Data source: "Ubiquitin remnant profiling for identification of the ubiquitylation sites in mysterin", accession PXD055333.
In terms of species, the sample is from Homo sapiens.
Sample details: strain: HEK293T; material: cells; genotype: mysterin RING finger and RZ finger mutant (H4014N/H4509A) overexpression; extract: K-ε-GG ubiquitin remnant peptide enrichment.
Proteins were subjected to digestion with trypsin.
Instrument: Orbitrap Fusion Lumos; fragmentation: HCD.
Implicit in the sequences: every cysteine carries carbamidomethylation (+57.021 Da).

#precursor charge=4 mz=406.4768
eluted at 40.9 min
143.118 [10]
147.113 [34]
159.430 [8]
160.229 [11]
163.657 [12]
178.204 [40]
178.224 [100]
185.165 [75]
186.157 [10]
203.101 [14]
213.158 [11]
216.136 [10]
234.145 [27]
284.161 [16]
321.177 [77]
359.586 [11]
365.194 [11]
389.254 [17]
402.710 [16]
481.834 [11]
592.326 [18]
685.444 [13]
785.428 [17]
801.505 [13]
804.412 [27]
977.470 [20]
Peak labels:
  147.113 y_1+
  234.145 y_2+
  321.177 y_3+
  592.326 y_6+
  804.412 y_8+
  402.710 y_8++
  213.158 b_2+
  216.136 y_2-H2O+
  185.165 a_2+
  365.194 internal QVH
Best match: VLK[+114.0429]QVHPDTGISSK
Match probability: 0.90
Competing matches: none
Modified residues: a diglycine remnant of ubiquitin on K3
Elemental formula: C70H119N21O23
Precursor error: -0.4 ppm
Intensity explained: 49%
Neutral mass: 1621.878 Da
Stretches of unproven order: V1-L2, K3-H6, P7-D8, T9-I11